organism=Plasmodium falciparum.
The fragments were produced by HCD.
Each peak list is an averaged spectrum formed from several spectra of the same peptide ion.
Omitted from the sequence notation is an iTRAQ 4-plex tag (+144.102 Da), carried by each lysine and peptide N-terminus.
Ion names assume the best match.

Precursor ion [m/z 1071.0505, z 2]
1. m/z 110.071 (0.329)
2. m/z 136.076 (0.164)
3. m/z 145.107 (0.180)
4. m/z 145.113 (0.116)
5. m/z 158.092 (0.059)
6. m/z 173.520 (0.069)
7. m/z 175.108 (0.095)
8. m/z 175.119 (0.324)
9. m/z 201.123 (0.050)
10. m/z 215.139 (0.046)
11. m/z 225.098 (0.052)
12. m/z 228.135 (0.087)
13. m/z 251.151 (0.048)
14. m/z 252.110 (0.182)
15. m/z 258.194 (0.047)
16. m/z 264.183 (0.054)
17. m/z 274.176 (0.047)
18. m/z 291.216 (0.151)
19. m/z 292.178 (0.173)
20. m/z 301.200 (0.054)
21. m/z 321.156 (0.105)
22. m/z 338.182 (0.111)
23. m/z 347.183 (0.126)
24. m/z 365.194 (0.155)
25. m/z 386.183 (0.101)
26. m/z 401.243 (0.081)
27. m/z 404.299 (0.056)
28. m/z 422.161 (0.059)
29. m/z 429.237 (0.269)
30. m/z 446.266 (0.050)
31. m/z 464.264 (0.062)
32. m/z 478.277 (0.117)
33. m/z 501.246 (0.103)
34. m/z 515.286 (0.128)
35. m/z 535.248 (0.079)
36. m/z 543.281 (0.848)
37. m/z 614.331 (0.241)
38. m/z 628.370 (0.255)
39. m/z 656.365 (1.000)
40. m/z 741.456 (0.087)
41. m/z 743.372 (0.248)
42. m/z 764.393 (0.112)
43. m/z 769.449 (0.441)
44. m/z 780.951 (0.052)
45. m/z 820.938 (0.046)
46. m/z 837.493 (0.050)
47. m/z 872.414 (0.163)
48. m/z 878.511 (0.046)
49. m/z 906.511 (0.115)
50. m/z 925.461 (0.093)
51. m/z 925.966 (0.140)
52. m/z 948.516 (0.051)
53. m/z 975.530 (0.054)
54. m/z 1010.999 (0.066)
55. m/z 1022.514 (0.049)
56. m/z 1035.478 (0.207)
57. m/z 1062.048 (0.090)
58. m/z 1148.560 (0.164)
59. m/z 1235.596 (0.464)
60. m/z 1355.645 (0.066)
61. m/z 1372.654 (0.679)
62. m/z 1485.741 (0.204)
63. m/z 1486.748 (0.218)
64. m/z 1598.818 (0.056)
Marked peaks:
y1 +R 175.119
y2 +Y 338.182
y3 +Y 501.246
y4 +L 614.331
y5 +E 743.372
y6 +E 872.414
y7 +Y 1035.478
y8 +L 1148.560
y9 +S 1235.596
y10 +H 1372.654
y11 +I 1485.741
y12 +L 1598.818
y14^2 +HN 925.461
b1 +F 292.178
b2 +H 429.237
b3 +N 543.281
b4 +L 656.365
b5 +I 769.449
b6 +H 906.511
b11^2 764.393
b12^2 +L 820.938
y1-NH3 158.092
y2-NH3 321.156
b7-H2O 975.530
a1 264.183
a2 401.243
a3 515.286
a4 628.370
a5 741.456
a6 878.511
parent-H2O^2 1062.048
internal SL 201.123
internal HS 225.098
internal NL 228.135
internal IH 251.151
internal HN 252.110
internal HNL 365.194
internal YEE 422.161
internal HNLI 478.277
internal LYEE 535.248
imm. H 110.071
imm. Y 136.076
tag ion 145.107
y14^2 iso1 925.966
y11 iso1 1486.748
Rank 1: FHNLIHSLYEELYYR 0.99
Modified residues: only the fixed ones
Calculated monoisotopic mass: 2140.0864 Da
Backbone bonds with an ion: 14 of 14